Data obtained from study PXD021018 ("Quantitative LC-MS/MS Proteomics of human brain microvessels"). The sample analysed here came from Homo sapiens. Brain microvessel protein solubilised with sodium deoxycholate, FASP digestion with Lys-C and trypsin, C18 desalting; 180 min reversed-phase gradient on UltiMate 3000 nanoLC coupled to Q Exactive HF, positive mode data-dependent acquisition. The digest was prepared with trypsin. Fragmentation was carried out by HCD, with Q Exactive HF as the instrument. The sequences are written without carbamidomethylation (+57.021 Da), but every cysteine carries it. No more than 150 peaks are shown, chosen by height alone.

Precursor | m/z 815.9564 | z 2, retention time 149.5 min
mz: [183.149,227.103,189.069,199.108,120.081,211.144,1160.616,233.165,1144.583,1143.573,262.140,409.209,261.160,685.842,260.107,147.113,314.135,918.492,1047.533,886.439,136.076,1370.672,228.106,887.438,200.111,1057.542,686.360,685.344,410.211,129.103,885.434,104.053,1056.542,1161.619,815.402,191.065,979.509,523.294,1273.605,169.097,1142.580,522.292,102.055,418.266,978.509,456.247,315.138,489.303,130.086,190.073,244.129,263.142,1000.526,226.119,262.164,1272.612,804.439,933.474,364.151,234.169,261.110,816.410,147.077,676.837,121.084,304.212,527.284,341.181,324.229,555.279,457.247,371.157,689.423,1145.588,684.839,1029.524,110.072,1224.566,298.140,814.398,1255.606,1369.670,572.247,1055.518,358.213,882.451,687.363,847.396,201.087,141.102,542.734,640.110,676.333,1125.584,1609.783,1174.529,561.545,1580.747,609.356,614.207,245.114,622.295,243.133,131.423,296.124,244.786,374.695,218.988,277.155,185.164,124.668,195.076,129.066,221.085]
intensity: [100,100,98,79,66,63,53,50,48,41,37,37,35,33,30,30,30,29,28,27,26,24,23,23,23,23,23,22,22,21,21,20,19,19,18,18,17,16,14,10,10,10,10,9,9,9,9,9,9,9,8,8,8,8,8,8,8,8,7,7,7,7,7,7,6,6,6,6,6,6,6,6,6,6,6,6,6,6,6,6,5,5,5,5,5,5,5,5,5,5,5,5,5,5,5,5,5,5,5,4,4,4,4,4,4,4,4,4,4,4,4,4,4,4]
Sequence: FLPILENDSIAGTIK [0.99]
Modifications: none; Theoretical neutral mass: 1629.8978 Da; Mass error: +0.3 ppm; Intensity explained: 23%; Protein match: Negative elongation factor C/D (NELFCD, Q8IXH7); Precursor neutral mass: 1629.898 Da; Cleavage: one end was not made by the enzyme; Order not fixed by the main ion series: F1-L2, G12-I14
Identified fragments: 102.055: imm(E); 120.081: imm(F); 121.084: imm(F) isotope; 129.103: y1-18; 130.086: y1-17; 147.113: y1; 233.165: a2; 234.169: a2 isotope; 261.160: b2; 262.164: b2 isotope; 324.229: LPI internal; 358.213: b3; 418.266: y4; 489.303: y5; 689.423: y7; 804.439: y8; 918.492: y9; 1029.524: b9; 1047.533: y10; 1125.584: b10-17; 1160.616: y11; 1161.619: y11 isotope